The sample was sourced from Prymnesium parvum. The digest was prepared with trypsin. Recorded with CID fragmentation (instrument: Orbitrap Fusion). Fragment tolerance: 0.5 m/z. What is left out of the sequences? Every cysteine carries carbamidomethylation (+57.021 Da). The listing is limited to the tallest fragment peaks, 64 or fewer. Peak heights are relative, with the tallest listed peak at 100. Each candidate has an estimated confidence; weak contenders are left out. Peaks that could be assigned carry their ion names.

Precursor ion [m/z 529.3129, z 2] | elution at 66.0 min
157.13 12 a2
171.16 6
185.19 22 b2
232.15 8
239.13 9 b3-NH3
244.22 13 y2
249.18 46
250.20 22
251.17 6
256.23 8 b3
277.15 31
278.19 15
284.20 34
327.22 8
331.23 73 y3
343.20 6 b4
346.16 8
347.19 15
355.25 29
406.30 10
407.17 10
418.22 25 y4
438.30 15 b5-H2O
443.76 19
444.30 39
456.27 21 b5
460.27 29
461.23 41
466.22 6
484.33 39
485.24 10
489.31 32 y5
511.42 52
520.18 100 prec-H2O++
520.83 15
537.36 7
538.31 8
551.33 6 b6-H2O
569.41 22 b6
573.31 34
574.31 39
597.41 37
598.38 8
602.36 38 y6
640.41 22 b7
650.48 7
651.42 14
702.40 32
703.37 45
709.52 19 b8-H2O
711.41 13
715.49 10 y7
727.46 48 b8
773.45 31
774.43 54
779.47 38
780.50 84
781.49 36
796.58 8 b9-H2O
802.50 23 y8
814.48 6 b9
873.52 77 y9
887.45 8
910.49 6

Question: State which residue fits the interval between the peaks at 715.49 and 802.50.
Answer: A gap of 87.01 fits serine (S), residue mass 87.03.

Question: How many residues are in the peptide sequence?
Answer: Its length is 11 residues.

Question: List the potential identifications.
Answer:
1. AIASLLASSPK, 99%